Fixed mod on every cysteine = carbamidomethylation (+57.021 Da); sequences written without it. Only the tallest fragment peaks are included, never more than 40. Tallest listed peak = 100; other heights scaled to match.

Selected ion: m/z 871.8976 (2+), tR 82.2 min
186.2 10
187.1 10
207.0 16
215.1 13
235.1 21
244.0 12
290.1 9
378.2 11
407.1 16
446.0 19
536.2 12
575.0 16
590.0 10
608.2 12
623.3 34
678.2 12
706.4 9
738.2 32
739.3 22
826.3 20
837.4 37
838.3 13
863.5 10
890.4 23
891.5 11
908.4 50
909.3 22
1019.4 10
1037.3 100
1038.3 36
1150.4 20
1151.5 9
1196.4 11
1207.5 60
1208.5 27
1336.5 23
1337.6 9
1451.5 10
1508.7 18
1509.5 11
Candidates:
* YAGDEGIEAVDSFVDR	99%
Modifications: none; Chemical formula: C75H111N19O29; Precursor mass error: +0.7 ppm; Cleavages seen: 10 of 15
Matched peaks: 207.0 a2 | 235.1 b2 | 290.1 y2 | 407.1 b4 | 536.2 y4 or b5 | 575.0 b6-H2O | 623.3 y5 | 678.2 a7 | 706.4 b7 | 738.2 y6 | 837.4 y7 | 838.3 y7 iso1 | 890.4 y8-H2O | 891.5 y8-H2O iso1 | 908.4 y8 | 909.3 y8 iso1 | 1019.4 y9-H2O | 1037.3 y9 | 1038.3 y9 iso1 | 1150.4 y10 | 1151.5 y10 iso1 | 1207.5 y11 or b12 | 1336.5 y12 or b13-H2O | 1451.5 y13 | 1508.7 y14 | 1509.5 y14 iso1

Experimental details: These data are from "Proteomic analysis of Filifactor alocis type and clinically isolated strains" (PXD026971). Biological source: Filifactor alocis. Recorded for this sample: material: cells; medium: fastidious anaerobe agar; time: 3 days; extract: tryptic digest (PreOmics iST). Peptides were generated by digestion with trypsin. Spectra were recorded on Orbitrap Fusion using HCD fragmentation. Fragment masses are of low resolution, good to about 0.5 m/z.